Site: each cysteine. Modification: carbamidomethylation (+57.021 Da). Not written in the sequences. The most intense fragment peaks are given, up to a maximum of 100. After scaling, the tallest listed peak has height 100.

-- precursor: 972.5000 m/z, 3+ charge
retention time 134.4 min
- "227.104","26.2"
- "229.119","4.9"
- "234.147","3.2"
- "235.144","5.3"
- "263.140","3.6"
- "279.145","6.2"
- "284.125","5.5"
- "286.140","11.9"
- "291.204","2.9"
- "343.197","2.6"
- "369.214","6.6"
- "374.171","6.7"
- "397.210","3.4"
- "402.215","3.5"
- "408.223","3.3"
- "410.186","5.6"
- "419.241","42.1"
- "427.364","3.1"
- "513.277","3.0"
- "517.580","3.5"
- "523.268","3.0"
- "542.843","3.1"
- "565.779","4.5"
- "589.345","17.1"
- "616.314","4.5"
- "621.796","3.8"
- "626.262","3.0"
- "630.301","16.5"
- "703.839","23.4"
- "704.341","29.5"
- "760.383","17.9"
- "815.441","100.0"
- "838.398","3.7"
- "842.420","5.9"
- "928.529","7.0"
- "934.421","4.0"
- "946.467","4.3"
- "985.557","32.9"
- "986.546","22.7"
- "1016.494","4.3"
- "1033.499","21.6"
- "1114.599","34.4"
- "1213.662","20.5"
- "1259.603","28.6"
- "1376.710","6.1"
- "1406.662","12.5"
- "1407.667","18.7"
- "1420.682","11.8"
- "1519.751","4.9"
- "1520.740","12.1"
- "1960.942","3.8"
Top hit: IPYPLFQSHVEDLYVEGLPEGIPFR
Conf.: good, 90%
Modified residues: none
Monoisotopic mass: 2914.4905 Da
Precursor error: -4.2 ppm
Backbone bonds with an ion: 8 of 24
Measured neutral mass: 2914.478 Da
Residues the ladder does not order: I1-L13, P19-E20, G21-I22, P23-R25
Annotation:
227.104	int PE
229.119	int VE
235.144	int YV-CO
263.140	int YV
284.125	int PEG
286.140	int VEG
397.210	int EGLP
402.215	y3-NH3
408.223	y7^2
419.241	y3
589.345	y5
815.441	y7
928.529	y8
985.557	y9
1114.599	y10
1213.662	y11
1376.710	y12

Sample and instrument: Species sampled: Homo sapiens. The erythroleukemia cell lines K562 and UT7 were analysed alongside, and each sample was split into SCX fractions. The sample: material: cord blood-derived erythroid cells; fraction: SCX fraction 4; method: Q Exactive, label-free. The spectra were recorded with HCD fragmentation.